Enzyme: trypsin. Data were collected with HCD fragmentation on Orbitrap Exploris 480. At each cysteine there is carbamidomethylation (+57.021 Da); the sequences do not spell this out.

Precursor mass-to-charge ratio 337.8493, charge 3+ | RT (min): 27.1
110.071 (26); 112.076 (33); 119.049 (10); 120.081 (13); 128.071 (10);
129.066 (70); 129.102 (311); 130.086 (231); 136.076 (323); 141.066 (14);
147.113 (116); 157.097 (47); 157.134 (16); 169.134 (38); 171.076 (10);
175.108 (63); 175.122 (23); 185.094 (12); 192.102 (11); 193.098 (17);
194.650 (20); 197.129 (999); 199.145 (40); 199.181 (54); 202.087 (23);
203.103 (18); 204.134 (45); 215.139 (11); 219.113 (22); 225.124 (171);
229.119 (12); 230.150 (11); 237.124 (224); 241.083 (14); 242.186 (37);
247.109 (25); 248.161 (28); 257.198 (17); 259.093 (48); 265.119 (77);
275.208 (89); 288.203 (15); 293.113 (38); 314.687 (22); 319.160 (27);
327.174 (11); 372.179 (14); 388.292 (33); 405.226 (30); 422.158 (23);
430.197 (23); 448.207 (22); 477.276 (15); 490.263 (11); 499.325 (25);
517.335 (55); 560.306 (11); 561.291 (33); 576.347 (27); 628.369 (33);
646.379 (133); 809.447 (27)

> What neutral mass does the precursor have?
1010.526 Da, from (m/z − 1.00728) × 3.

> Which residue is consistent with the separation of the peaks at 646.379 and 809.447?
Measured gap 163.068 versus residue mass 163.063: a match to tyrosine (Y).

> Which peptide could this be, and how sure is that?
TTYEEIKK [0.99]

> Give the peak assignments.
147.113	y1
275.208	y2
388.292	y3
194.650	y3 2+
517.335	y4
646.379	y5
809.447	y6
405.226	y6 2+
203.103	b2
129.102	y1-H2O
130.086	y1-NH3
257.198	y2-H2O
499.325	y4-H2O
628.369	y5-H2O
314.687	y5-H2O 2+
185.094	b2-H2O
175.108	a2
372.179	internal EEI
422.158	internal YEE
136.076	imm. Y

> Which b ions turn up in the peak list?
b2.

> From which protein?
Actin-depolymerizing factor 1 (100101180, Q1HPP5), residues 13 to 20.

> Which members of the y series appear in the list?
y1, y2, y3, y4, y5 and y6.